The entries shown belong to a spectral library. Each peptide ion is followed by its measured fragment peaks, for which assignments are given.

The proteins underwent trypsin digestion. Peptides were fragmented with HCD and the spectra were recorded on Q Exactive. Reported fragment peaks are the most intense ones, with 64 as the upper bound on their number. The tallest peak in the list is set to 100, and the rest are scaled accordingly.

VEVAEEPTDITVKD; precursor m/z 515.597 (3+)
<peaks>
mass=1099.442, height=15
mass=1098.442, height=7
mass=970.395, height=11
mass=897.352, height=10
mass=888.474, height=9 (y8+)
mass=870.461, height=15 (y8-H2O+)
mass=798.279, height=8
mass=791.419, height=9 (y7+)
mass=693.823, height=22
mass=690.365, height=16 (y6+)
mass=684.818, height=8
mass=682.300, height=9
mass=681.805, height=7
mass=657.312, height=9 (b6+)
mass=636.341, height=13
mass=629.304, height=12
mass=604.315, height=10
mass=599.342, height=37
mass=575.344, height=10 (y5+)
mass=566.734, height=9
mass=566.240, height=10
mass=556.273, height=8
mass=550.336, height=11
mass=528.268, height=12 (b5+)
mass=499.278, height=17
mass=491.246, height=10
mass=486.258, height=13
mass=466.244, height=12
mass=463.710, height=33
mass=462.259, height=20 (y4+)
mass=444.740, height=7 (y8++)
mass=429.197, height=12 (internal EVAE)
mass=399.227, height=14 (b4+)
mass=358.162, height=11
mass=330.167, height=7 (internal TDI)
mass=330.130, height=9 (internal AEE)
mass=328.187, height=12 (b3+)
mass=314.135, height=11 (internal PTD)
mass=300.156, height=13 (internal EVA)
mass=288.204, height=65
mass=270.125, height=8
mass=263.086, height=18
mass=262.141, height=33 (y2+)
mass=244.166, height=10
mass=235.122, height=10
mass=231.114, height=7
mass=229.119, height=54 (b2+)
mass=207.126, height=8
mass=201.124, height=66 (a2+)
mass=201.088, height=19
mass=183.113, height=12
mass=175.120, height=16
mass=173.129, height=15
mass=173.093, height=11
mass=171.113, height=18
mass=157.098, height=16
mass=147.114, height=10
mass=143.119, height=13
mass=136.076, height=17
mass=133.087, height=8
mass=130.050, height=7
mass=129.103, height=100
mass=120.081, height=20
mass=110.072, height=17
</peaks>
Certainty: firm, 99%

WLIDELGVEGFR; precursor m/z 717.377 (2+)
<peaks>
mass=1247.660, height=12 (y11+)
mass=1134.581, height=58 (y10+)
mass=1086.568, height=17
mass=1021.494, height=48 (y9+)
mass=935.475, height=13
mass=906.474, height=19 (y8+)
mass=777.428, height=24 (y7+)
mass=761.410, height=12
mass=732.449, height=10
mass=700.394, height=41
mass=682.382, height=11
mass=664.343, height=40 (y6+)
mass=488.289, height=17
mass=385.210, height=11
mass=379.208, height=13 (y3+)
mass=358.162, height=12 (internal IDE)
mass=341.219, height=56
mass=326.170, height=11
mass=318.181, height=13
mass=300.166, height=32 (b2+)
mass=283.144, height=13
mass=272.176, height=89 (a2+)
mass=272.125, height=39
mass=269.126, height=10
mass=261.162, height=15
mass=255.150, height=35
mass=247.144, height=13
mass=243.133, height=10
mass=229.155, height=10
mass=229.118, height=20
mass=228.134, height=54
mass=227.103, height=22
mass=215.139, height=19
mass=213.160, height=10
mass=213.087, height=17
mass=212.103, height=10
mass=211.144, height=30
mass=205.098, height=11
mass=201.123, height=30
mass=200.140, height=41
mass=197.128, height=17
mass=187.144, height=16
mass=187.108, height=12
mass=185.165, height=11
mass=183.149, height=32
mass=175.119, height=17 (y1+)
mass=173.128, height=21
mass=173.056, height=11
mass=170.060, height=10
mass=160.076, height=18
mass=159.092, height=80 (imm W)
mass=147.113, height=16
mass=147.077, height=11
mass=143.118, height=15
mass=143.081, height=14
mass=136.076, height=65
mass=133.061, height=25
mass=132.081, height=10
mass=130.065, height=87
mass=129.102, height=32
mass=120.081, height=100 (imm F)
mass=110.071, height=19
mass=102.055, height=23 (imm E)
mass=101.071, height=13
</peaks>
Certainty: firm, 99%

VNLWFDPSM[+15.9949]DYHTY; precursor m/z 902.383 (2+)
<peaks>
mass=1478.595, height=7
mass=1477.571, height=9 (y11+)
mass=1413.569, height=6 (y11-CH4SO+)
mass=1333.791, height=10
mass=1291.487, height=23 (y10+)
mass=1227.499, height=10 (y10-CH4SO+)
mass=1144.416, height=15 (y9+)
mass=1080.417, height=8
mass=1029.396, height=45 (y8+)
mass=1011.383, height=10 (y8-H2O+)
mass=965.397, height=29 (y8-CH4SO+)
mass=947.386, height=9
mass=915.410, height=6
mass=848.328, height=6
mass=781.350, height=18
mass=747.282, height=6
mass=716.397, height=6
mass=683.279, height=6
mass=583.249, height=11 (y4+)
mass=574.284, height=14
mass=565.242, height=6 (y4-H2O+)
mass=532.274, height=14
mass=513.284, height=12 (b4+)
mass=504.281, height=10
mass=485.287, height=6 (a4+)
mass=468.262, height=20
mass=449.182, height=6 (internal WFD)
mass=433.209, height=8
mass=420.188, height=18 (y3+)
mass=419.193, height=9
mass=414.215, height=10 (internal NLW)
mass=402.179, height=9 (y3-H2O+)
mass=383.113, height=11
mass=343.163, height=6
mass=342.166, height=16
mass=327.203, height=45 (b3+)
mass=304.166, height=8
mass=300.171, height=19 (internal LW)
mass=286.140, height=7
mass=284.197, height=7
mass=282.180, height=6
mass=272.177, height=15 (internal LW-CO)
mass=258.146, height=6
mass=245.186, height=6
mass=245.111, height=9
mass=229.155, height=6
mass=229.119, height=12
mass=228.134, height=9 (internal NL)
mass=214.119, height=100 (b2+)
mass=211.144, height=11
mass=205.097, height=13
mass=201.123, height=12
mass=200.139, height=7 (internal NL-CO)
mass=197.092, height=13 (b2-NH3+)
mass=187.087, height=7
mass=183.149, height=8
mass=177.101, height=8
mass=171.113, height=6
mass=169.097, height=7
mass=159.091, height=30 (imm W)
mass=141.102, height=10
mass=136.076, height=17 (imm Y)
mass=130.065, height=37
mass=129.102, height=10
</peaks>
Certainty: good, 95%

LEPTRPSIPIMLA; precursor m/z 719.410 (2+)
<peaks>
mass=1235.682, height=53 (b11+)
mass=1207.687, height=20 (a11+)
mass=1195.686, height=38 (y11+)
mass=1180.608, height=7
mass=1104.641, height=60 (b10+)
mass=1076.649, height=26 (a10+)
mass=1041.502, height=10
mass=993.557, height=34
mass=965.574, height=6
mass=931.497, height=7
mass=894.504, height=54 (b8+)
mass=881.954, height=8
mass=881.457, height=6
mass=866.510, height=31 (a8+)
mass=862.514, height=45
mass=834.518, height=11
mass=781.419, height=10 (b7+)
mass=731.433, height=7
mass=702.322, height=8
mass=652.379, height=23 (internal PTRPSI)
mass=618.346, height=6 (b11++)
mass=597.338, height=10 (b5+)
mass=552.825, height=9 (b10++)
mass=544.316, height=15 (y5+)
mass=538.828, height=10
mass=496.283, height=38 (b9++)
mass=455.268, height=10 (internal IPIM)
mass=431.762, height=34
mass=417.765, height=9
mass=375.219, height=39
mass=355.207, height=7 (internal PTR)
mass=342.184, height=28 (internal PIM)
mass=335.033, height=12
mass=334.180, height=14 (y3+)
mass=293.113, height=11
mass=265.118, height=30
mass=251.068, height=28
mass=249.161, height=6
mass=247.107, height=11
mass=246.181, height=6
mass=245.132, height=37
mass=243.134, height=42 (b2+)
mass=234.022, height=12
mass=227.103, height=8
mass=217.137, height=40
mass=215.139, height=58 (a2+)
mass=211.144, height=43
mass=207.065, height=10
mass=203.139, height=55 (y2+)
mass=201.124, height=8
mass=197.128, height=7
mass=185.092, height=7
mass=183.149, height=30
mass=159.091, height=8
mass=157.097, height=9
mass=147.113, height=14
mass=136.076, height=32
mass=132.102, height=8
mass=130.065, height=100
mass=129.102, height=22
mass=120.081, height=52
mass=110.071, height=13
mass=104.053, height=52 (imm M)
mass=102.055, height=16 (imm E)
</peaks>
Certainty: firm, 99%